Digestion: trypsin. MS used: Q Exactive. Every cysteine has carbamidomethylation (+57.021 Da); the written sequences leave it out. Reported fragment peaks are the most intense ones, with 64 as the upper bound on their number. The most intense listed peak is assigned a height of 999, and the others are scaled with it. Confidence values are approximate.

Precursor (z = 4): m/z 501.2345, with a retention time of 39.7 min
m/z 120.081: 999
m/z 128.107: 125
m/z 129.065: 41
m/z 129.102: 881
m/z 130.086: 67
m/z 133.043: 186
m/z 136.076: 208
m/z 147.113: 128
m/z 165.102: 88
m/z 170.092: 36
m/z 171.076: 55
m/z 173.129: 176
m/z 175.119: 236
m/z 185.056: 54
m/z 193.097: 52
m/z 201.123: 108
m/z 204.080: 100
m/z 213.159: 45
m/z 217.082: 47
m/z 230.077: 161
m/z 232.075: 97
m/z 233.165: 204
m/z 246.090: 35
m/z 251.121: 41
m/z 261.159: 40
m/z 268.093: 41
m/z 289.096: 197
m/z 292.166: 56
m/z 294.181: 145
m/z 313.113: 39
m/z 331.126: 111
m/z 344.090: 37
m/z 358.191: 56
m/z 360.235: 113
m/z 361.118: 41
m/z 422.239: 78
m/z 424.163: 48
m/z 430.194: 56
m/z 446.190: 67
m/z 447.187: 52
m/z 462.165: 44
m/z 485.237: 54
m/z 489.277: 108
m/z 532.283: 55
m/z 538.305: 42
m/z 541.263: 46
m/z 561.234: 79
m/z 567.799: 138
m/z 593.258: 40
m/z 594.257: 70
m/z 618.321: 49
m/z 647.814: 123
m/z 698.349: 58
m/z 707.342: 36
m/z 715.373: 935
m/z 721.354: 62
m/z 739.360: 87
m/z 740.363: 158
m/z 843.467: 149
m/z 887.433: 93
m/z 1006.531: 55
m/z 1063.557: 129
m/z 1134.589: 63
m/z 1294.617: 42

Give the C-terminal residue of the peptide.
The residue is arginine (R).

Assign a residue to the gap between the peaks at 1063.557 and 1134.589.
Gap: 71.032 | Match: alanine (A) | Residue mass: 71.037

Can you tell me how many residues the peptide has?
Residue count: 17.

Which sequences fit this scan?
VTDNMFCAGYKPEEGKR, secure

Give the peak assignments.
120.08 (imm(F)); 129.07 (internal AG); 133.04 (imm(C(cam))); 136.08 (imm(Y)); 173.13 (a2); 175.12 (y1); 201.12 (b2); 204.08 (internal CA-CO); 217.08 (internal TD); 230.08 (internal DN); 232.08 (internal CA); 246.09 (internal NM); 289.10 (internal CAG); 292.17 (internal YK); 313.11 (internal TDN-H2O); 331.13 (internal TDN); 358.19 (y6^2); 360.24 (y3); 361.12 (internal DNM); 422.24 (y7^2); 430.19 (b4); 462.17 (internal TDNM); 489.28 (y4); 532.28 (y9^2); 541.26 (internal PEEGK); 561.23 (b5); 567.80 (y10^2); 618.32 (y5); 647.81 (y11^2); 698.35 (y6-NH3); 715.37 (y6); 721.35 (y12^2); 843.47 (y7); 1006.53 (y8); 1063.56 (y9); 1134.59 (y10); 1294.62 (y11)

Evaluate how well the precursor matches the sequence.
The error is +0.2 ppm relative to the theoretical m/z of 501.2344.

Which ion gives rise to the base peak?
Peak at m/z 120.081, assigned imm(F): the immonium ion of phenylalanine.

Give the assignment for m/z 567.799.
The annotation at m/z 567.799 is y10^2, which stands for the last 10 residues (AGYKPEEGKR), charge 2+.